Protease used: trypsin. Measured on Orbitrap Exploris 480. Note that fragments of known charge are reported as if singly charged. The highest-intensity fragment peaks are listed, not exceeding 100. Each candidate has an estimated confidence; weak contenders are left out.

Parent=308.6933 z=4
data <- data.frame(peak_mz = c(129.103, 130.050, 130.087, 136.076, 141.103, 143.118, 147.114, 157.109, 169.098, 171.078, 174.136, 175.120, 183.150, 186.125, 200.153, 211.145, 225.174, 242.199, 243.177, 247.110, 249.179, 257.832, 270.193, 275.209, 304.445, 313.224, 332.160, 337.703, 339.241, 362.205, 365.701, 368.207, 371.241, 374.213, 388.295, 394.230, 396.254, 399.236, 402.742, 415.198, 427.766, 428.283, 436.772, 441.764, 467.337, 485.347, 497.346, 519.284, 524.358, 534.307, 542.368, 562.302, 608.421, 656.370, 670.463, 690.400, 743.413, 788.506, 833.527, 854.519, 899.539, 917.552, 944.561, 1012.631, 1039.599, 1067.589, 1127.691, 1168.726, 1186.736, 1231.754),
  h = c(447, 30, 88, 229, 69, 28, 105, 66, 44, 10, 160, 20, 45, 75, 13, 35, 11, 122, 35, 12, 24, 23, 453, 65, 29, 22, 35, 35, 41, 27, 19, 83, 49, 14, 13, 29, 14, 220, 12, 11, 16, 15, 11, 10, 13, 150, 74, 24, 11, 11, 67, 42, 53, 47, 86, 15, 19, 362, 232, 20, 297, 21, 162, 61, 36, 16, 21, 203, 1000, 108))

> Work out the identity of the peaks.
b_2+ = 270.19, y_1-H2O+ = 129.10, y_6+ = 833.53, imm. Y = 136.08, b_3+ = 399.24, y_7-H2O+ = 944.56, y_4+ = 485.35, a_2+ = 242.20, precursor+ = 1231.75, y_1+ = 147.11, y_1-NH3+ = 130.09, y_5+ = 670.46, y_2+ = 275.21, a_3+ = 371.24, b_4+ = 562.30, int. PIK = 339.24, y_4++ = 243.18, b_5-NH3++ = 365.70, b_5++ = 374.21, y_3+ = 388.30, y_4-H2O+ = 467.34, a_4+ = 534.31, int. K(cam)PIK = 524.36

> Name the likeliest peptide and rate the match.
1. RLEYK(cam)PIKK, strong, 90%

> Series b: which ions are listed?
b2, b3, b4 and b5.

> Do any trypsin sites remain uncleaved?
It contains 2, located after R1 and K8.

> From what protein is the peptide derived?
Pyruvate carboxylase, mitochondrial (PC, P11498), residues 31 to 39.